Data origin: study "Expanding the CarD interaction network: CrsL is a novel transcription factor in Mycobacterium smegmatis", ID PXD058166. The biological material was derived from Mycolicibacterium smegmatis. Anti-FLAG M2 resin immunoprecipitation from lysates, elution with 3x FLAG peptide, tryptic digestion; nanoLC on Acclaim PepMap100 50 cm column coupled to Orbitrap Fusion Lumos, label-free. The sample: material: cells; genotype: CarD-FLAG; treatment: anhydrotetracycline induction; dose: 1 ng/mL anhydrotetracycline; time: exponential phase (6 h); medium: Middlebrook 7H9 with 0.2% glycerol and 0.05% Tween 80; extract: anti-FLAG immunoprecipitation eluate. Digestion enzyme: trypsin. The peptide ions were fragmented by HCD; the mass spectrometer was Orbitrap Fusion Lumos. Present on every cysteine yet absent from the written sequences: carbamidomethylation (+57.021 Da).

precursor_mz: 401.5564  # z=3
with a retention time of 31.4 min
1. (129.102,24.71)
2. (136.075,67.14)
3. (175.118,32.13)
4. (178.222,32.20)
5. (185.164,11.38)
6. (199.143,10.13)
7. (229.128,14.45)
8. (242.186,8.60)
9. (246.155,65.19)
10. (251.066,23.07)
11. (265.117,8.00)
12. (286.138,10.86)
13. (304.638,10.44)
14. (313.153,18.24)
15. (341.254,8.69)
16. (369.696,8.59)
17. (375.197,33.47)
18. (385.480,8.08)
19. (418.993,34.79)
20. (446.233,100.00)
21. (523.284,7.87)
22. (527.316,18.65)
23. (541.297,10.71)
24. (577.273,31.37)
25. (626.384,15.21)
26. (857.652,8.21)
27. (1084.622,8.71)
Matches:
#1 LKVADVMAEAR - 99%
Modified residues: none | Calculated mass: 1201.6489 Da | Matched intensity: 54% | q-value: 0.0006 | Protein: IrpA (irpA, I7G9T2) | Residues: 63-73 | Protein's organism: Mycolicibacterium smegmatis | Measured neutral mass: 1201.647 Da | Order taken from the database: L1-K2, A4-D5
Fragment assignments: 175.118 [y1] | 229.128 [y2-NH3] | 242.186 [b2] | 246.155 [y2] | 286.138 [int VAD] | 341.254 [b3] | 375.197 [y3] | 446.233 [y4] | 527.316 [b5] | 577.273 [y5] | 626.384 [b6]